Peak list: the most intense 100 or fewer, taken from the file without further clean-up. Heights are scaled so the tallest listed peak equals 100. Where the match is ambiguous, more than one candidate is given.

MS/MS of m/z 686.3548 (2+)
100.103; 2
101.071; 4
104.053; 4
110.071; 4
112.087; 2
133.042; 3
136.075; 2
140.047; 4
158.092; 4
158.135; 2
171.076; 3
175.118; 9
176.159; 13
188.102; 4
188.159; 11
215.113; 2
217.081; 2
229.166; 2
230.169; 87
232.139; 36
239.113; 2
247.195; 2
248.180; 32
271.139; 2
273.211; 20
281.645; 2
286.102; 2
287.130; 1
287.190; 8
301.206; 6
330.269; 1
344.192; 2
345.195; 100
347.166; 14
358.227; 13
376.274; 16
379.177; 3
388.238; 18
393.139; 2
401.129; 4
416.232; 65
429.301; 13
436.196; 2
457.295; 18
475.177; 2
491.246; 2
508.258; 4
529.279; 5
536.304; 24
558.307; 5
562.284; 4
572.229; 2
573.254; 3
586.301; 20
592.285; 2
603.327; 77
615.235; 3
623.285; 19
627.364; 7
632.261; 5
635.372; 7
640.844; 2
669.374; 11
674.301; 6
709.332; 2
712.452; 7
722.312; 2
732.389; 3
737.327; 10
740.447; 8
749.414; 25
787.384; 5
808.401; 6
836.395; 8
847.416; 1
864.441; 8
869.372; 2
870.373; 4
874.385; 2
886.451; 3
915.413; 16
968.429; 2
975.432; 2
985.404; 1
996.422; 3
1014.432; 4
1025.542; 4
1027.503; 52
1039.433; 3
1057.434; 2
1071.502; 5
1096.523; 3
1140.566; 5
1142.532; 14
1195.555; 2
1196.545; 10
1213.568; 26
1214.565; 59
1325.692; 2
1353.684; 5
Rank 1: (+229.16)-N(+0.98)YDNVC(+57.02)K(+229.16), probability 99%
Molecular formula: C53[13C]8H96N12[15N]2O19S
Calculated monoisotopic mass: 1370.6906 Da
Precursor mass error: +3.2 ppm
Matched intensity: 36%
Bonds covered: 6 of 6
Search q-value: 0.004
Protein: Kazal-like domain-containing protein (NEMVEDRAFT_v1g107329, A7S7C5)
Residues: 28-34
Neutral mass: 1370.695 Da
Residues whose order the peaks leave open: none
Assignments: 345.195 -> b1; 230.169 -> whole tag; 1027.503 -> y6; 749.414 -> y4; 536.304 -> y2; 623.285 -> b3; 376.274 -> y1; 737.327 -> b4; 836.395 -> b5; 864.441 -> y5; 635.372 -> y3; 808.401 -> a5; 508.258 -> b2; 996.422 -> b6; 133.042 -> immonium C(cam); 732.389 -> y4-NH3; 136.075 -> immonium Y; 709.332 -> a4; 968.429 -> a6; 393.139 -> internal YDN; 847.416 -> y5-NH3

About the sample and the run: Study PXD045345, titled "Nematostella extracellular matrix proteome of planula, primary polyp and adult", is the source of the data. Organism of origin: Nematostella vectensis. The sample: material: decellularized mesoglea (extracellular matrix). Enzymatic digestion was performed using trypsin. Acquired on Q Exactive.